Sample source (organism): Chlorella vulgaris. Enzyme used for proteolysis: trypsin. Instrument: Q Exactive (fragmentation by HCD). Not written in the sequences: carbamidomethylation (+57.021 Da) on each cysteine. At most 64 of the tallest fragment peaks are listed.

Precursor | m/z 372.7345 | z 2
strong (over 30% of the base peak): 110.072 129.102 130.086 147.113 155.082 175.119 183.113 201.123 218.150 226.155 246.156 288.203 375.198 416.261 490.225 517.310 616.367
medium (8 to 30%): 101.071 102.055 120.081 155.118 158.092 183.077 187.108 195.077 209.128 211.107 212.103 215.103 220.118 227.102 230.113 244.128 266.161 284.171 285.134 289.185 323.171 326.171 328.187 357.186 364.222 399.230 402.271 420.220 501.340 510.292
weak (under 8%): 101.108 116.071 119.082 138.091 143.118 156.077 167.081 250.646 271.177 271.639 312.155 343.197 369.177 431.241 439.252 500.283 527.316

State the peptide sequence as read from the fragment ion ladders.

The precursor is at m/z 372.7345, its charge is 2+, and its neutral mass is 743.454 Da.

y ladder, starting at 19.018 for water plus a proton, read from the C-terminus:
y1 147.113: +128.095 = K
y2 218.150: +71.037 = A
y3 289.185: +71.035 = A
y4 402.271: +113.086 = L/I
y5 501.340: +99.069 = V
y6 616.367: +115.027 = D
From the final y ion to the full peptide (MH+): 128.09 = K

The b ions, taken from the N-terminus, build up from a proton (1.007):
b2 244.128: +243.121 = maybe D + K, or G + W, or R + S; order not shown
b3 343.197: +99.069 = V
b5 527.316: +184.119 = maybe A + L/I; order not shown
Subtract the last b ion from the whole peptide (MH+, less water): 199.14 = maybe A + K; order not shown

Matched to KDVLAAK, 743.454 Da calc. The ladders do not distinguish L from I.

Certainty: high
Fragment assignments: 147.113 y1; 218.150 y2; 289.185 y3; 402.271 y4; 501.340 y5; 616.367 y6; 244.128 b2; 343.197 b3; 527.316 b5; 129.102 y1-H2O; 130.086 y1-NH3; 201.123 y2-NH3; 271.177 y3-H2O; 227.102 b2-NH3; 326.171 b3-NH3; 439.252 b4-NH3; 510.292 b5-NH3; 101.108 a1; 364.222 precursor-NH3++; 328.187 int. DVL